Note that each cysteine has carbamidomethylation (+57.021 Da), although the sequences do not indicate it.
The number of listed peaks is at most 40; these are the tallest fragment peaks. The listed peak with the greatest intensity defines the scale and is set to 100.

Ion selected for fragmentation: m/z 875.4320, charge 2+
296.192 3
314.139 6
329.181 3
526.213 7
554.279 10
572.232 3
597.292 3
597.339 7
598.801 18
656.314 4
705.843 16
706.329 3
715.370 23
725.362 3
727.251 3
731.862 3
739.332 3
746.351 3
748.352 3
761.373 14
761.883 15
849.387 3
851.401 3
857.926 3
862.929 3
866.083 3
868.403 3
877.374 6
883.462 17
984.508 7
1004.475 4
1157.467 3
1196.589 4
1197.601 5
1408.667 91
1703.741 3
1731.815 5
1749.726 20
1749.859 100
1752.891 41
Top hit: EVLPDPDTPAPDQVTR, probability 90%
Chemical formula: C75H120N20O28; Calculated mass: 1748.8581 Da; Bond coverage: 7 of 15; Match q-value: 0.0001; Protein match: oxoglutarate dehydrogenase (succinyl-transferring) (Amuc_1693, B2UM67); Species: Akkermansia muciniphila; Order not shown by the fragments: E1-V2, P6-D7, P9-A10, P11-R16
Peak annotations:
296.192 3 unassigned
314.139 6 unassigned
329.181 3 internal QVT
526.213 7 internal PDPDT
554.279 10 b5
572.232 3 unassigned
597.292 3 unassigned
597.339 7 unassigned
598.801 18 y11 2+
656.314 4 y12 2+
705.843 16 unassigned
706.329 3 unassigned
715.370 23 y6
725.362 3 unassigned
727.251 3 unassigned
731.862 3 unassigned
739.332 3 unassigned
746.351 3 unassigned
748.352 3 b7-H2O
761.373 14 y14 2+
761.883 15 unassigned
849.387 3 b8-H2O
851.401 3 unassigned
857.926 3 unassigned
862.929 3 unassigned
866.083 3 unassigned
868.403 3 unassigned
877.374 6 unassigned
883.462 17 y8
984.508 7 y9
1004.475 4 unassigned
1157.467 3 unassigned
1196.589 4 y11
1197.601 5 y11 iso1
1408.667 91 y13
1703.741 3 unassigned
1731.815 5 unassigned
1749.726 20 unassigned
1749.859 100 precursor
1752.891 41 unassigned

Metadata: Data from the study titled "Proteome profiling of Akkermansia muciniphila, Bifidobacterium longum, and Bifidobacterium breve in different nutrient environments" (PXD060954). Organism(s): Akkermansia muciniphila ATCC BAA-835. Recorded for this sample: strain: ATCC BAA-835; treatment: monoculture; medium: BHI base medium; material: cell pellet; time: 24 h. Peptides were generated by digestion with trypsin. Spectra were acquired on timsTOF Pro.